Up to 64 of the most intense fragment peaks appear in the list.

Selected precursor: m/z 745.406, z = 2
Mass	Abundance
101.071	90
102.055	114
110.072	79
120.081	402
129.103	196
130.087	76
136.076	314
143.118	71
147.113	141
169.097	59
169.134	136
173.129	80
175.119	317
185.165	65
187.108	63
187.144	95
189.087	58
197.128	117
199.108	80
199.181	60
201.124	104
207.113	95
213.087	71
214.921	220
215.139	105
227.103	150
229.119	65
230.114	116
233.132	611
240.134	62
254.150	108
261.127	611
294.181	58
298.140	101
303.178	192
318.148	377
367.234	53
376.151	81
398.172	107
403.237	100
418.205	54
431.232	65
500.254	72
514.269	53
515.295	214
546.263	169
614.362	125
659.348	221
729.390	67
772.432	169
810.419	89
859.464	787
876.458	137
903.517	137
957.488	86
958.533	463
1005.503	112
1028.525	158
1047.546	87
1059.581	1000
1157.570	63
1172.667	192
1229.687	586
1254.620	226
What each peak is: {"y1": 175.119, "y3": 303.178, "y4": 418.205, "y5": 546.263, "y6": 659.348, "y7": 772.432, "y8": 859.464, "y9": 958.533, "y10": 1059.581, "y11": 1172.667, "y12": 1229.687, "b2": 261.127, "b3": 318.148, "b4": 431.232, "b2-CH4SO": 197.128, "b3-CH4SO": 254.150, "b4-CH4SO": 367.234, "b5-H2O": 514.269, "a2": 233.132, "a4": 403.237, "internal VS-H2O": 169.097, "internal TV-CO": 173.129, "internal VS": 187.108, "internal LT-CO": 187.144, "internal TV": 201.124, "internal LT": 215.139, "imm(Q)": 101.071}
Shortlist:
1. M(ox)LGLTVSLIQDAGR | 99%
Modifications: oxidation on M1 | Formula: C63H112N18O21S | Monoisotopic mass: 1488.7970 Da | Matched intensity: 60% | Bond coverage: 11 of 13 | From protein: Peptidyl-tRNA hydrolase 2, mitochondrial (PTRH2, Q9Y3E5) | Residues: 135-148 | Taxon: Homo sapiens | Measured neutral mass: 1488.797 Da

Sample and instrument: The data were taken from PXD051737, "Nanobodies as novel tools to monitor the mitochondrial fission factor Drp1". The sample under study is from Homo sapiens. Sample details: strain: HEK293; material: cell lysate pull-down (bound fraction); extract: nanotrap immunoprecipitation. Proteolysis was carried out with trypsin. Instrument = Q Exactive HF. Charge deconvolution was applied to those fragments whose charge was readable.